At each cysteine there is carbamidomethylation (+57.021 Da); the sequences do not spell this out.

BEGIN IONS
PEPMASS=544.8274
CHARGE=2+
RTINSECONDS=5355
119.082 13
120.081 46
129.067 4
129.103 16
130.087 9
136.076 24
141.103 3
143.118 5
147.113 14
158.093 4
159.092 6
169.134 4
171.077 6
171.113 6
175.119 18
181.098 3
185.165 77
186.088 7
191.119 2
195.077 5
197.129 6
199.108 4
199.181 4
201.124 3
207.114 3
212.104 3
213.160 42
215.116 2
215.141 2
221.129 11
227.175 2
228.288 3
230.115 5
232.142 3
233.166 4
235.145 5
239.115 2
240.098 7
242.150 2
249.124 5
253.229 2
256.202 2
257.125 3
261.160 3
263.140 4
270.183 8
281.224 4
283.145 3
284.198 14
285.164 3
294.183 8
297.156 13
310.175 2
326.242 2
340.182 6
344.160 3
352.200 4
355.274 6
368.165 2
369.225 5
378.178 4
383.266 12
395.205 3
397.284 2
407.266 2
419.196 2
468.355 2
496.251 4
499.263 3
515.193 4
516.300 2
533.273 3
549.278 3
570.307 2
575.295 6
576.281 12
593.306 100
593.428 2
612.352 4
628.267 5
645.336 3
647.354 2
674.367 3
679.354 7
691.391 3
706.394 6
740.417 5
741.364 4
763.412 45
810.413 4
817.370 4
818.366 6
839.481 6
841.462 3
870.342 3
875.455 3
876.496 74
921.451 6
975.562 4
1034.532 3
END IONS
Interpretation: LVLGIPTYGR (confident, 99%)
Elemental formula: C51H85N13O13 | Monoisotopic mass: 1087.6390 Da | Explained intensity: 59% | Cleavages seen: 9 of 9 | Protein's organism: Bombyx mori | Residues the ladder does not order: none
Fragment assignments:
175.12 y1
232.14 y2
395.21 y3
496.25 y4
593.31 y5
297.16 y5^2+
706.39 y6
763.41 y7
876.50 y8
975.56 y9
213.16 b2
326.24 b3
383.27 b4
158.09 y1-NH3
215.12 y2-NH3
378.18 y3-NH3
575.30 y5-H2O
576.28 y5-NH3
185.17 a2
355.27 a4
143.12 internal LG-CO
171.11 internal LG
181.10 internal PT-H2O
199.11 internal PT
270.18 internal VLG
284.20 internal LGI
419.20 internal PTYG
136.08 imm Y

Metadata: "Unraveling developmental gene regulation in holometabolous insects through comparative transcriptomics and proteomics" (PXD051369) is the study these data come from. Sample organism: Bombyx mori. Conditions of this sample: material: whole animal; time: pupa, day 3 post-pupation; stage: pupa. The protein sample was treated with trypsin for digestion. Instrument and fragmentation method: Orbitrap Exploris 480, HCD.